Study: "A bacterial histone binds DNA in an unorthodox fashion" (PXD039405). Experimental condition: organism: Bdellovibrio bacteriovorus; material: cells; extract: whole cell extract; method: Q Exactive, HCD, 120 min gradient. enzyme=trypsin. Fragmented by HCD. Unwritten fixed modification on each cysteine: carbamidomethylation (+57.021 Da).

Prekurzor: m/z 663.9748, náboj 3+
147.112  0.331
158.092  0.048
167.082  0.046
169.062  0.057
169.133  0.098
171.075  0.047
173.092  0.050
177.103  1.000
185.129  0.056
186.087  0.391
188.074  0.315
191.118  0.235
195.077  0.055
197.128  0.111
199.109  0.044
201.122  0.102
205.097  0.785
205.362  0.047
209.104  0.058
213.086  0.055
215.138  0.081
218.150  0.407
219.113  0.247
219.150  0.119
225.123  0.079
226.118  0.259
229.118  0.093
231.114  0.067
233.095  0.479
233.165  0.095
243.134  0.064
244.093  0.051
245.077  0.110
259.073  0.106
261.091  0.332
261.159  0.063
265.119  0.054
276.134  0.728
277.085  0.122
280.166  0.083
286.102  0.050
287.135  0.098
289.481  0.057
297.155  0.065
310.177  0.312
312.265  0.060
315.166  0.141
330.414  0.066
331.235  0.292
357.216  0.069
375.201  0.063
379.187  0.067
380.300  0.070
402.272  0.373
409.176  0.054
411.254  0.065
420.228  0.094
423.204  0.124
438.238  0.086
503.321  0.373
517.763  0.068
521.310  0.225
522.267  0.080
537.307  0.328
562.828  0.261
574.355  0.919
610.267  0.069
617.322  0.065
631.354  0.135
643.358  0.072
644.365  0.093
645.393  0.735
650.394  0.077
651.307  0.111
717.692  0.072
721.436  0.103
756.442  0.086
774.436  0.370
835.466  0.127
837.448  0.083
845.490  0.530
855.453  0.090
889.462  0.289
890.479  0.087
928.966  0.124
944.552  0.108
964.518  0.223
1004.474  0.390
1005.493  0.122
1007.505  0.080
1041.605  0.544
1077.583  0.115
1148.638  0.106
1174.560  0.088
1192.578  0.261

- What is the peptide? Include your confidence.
  GFAFVEM[Oxidation]STDDEAATAIAK
Estimated confidence: 0.99

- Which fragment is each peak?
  {"147.112": "y1", "218.150": "y2", "331.235": "y3", "402.272": "y4", "503.321": "y5", "574.355": "y6", "645.393": "y7", "774.436": "y8", "889.462": "y9", "1004.474": "y10", "1192.578": "y12", "205.097": "b2", "276.134": "b3", "423.204": "b4", "522.267": "b5", "651.307": "b6", "201.122": "y2-NH3", "1174.560": "y12-H2O", "177.103": "a2", "173.092": "int AT", "185.129": "int AI", "191.118": "int FA-CO", "219.113": "int FA", "229.118": "int VE", "245.077": "int DE", "259.073": "int EM[Oxidation]-H2O", "277.085": "int EM[Oxidation]", "315.166": "int AATA", "357.216": "int ATAI"}
Probably co-isolated: MEELEAHAIENAIVQYK, 3+, precursor 663.33. Ions: b2 261.091, y2 310.177, y3 438.238, y4 537.307, y7 835.466, y10 1148.638